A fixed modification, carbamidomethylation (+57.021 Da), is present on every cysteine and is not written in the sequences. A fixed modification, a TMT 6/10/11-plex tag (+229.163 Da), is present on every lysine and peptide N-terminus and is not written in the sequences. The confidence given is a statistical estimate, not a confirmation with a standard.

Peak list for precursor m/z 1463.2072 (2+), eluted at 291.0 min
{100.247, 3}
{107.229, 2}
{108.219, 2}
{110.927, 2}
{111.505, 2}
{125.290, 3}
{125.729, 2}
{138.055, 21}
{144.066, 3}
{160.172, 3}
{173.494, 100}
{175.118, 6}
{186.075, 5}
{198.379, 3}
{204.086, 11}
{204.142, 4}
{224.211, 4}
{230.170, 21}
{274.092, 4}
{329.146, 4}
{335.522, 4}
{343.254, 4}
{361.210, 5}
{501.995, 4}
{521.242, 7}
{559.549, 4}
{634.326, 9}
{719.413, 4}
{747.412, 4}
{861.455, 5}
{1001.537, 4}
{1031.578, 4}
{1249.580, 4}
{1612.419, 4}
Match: MCLLNWSDPADDGGSEITGFIIER (probable)
PTMs: only the fixed ones
Chemical formula: C124[13C]4H198N31[15N]O42S2
Explained intensity: 24%
Cleavages seen: 7 of 23
Interpreted peaks:
- 175.118: y1
- 361.210: b1
- 521.242: b2
- 634.326: b3
- 747.412: b4
- 861.455: b5
- 1249.580: b8
- 719.413: a4
- 230.170: cleaved tag

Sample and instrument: This one is from Sus scrofa domesticus. Protein digestion was performed with trypsin. Fragmentation was carried out by HCD, with Orbitrap Fusion as the instrument.